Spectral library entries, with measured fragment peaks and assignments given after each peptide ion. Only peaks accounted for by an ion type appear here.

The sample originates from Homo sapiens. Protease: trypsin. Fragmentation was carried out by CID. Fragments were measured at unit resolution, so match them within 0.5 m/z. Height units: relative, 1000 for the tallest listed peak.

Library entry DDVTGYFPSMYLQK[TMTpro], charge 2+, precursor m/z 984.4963
(451.39 230) <y1>
(452.30 43) <y1 13C>
(562.38 45) <y2-NH3>
(579.45 135) <y2>
(580.39 61) <y2 13C>
(586.12 124) <y7^2>
(633.37 71) <b6-H2O>
(651.30 177) <b6>
(652.35 63) <b6 13C>
(659.73 374) <y8^2>
(692.53 177) <y3>
(693.47 98) <y3 13C>
(780.38 218) <b7-H2O>
(798.39 382) <b7>
(855.63 287) <y4>
(856.59 188) <y4 13C>
(1073.71 51) <y6>
(1074.74 41) <y6 13C>
(1095.52 53) <b10-H2O>
(1113.59 73) <b10>
(1153.77 35) <y7-NH3>
(1170.77 1000) <y7>
(1276.62 48) <b11>
(1317.85 317) <y8>
Certainty: almost certain

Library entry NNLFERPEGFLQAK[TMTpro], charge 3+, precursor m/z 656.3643
(229.14 90) <b2>
(325.75 121) <y3^2>
(342.19 245) <b3>
(382.31 74) <y4^2>
(451.34 817) <y1>
(522.39 783) <y2>
(523.42 55) <y2 13C>
(594.09 107) <b10-H2O^2>
(597.55 207) <y8^2>
(602.80 135) <b10^2>
(618.46 98) <y13^3 or b5>
(632.33 49) <y3-H2O>
(633.47 186) <y3-NH3>
(675.56 213) <y9^2>
(714.78 120) <b12-H2O^2 or b12-NH3^2>
(723.60 960) <b12^2>
(740.10 362) <y10^2>
(759.13 1000) <b13^2>
(774.53 70) <b6>
(813.69 856) <y11^2>
(869.95 250) <y12^2>
(1000.64 47) <b8>
(1204.65 93) <b10>
(1317.81 114) <b11>
Certainty: almost certain

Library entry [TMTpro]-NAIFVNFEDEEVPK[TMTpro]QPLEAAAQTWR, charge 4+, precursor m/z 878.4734
(462.27 81) <y3>
(590.30 68) <y4>
(600.91 161) <y13^3>
(603.52 185) <b3>
(604.38 83) <b3 13C>
(661.39 76) <y5>
(750.50 135) <b4>
(849.59 205) <b5>
(850.68 107) <b5 13C>
(856.63 392) <b12^2>
(900.66 1000) <y13^2>
(950.10 175) <y14^2>
(963.62 108) <b6>
(1045.45 95) <y9>
(1136.73 116) <y17^2>
(1142.66 97) <y10>
(1185.32 178) <b15^2>
(1201.52 83) <y18^2>
Certainty: almost certain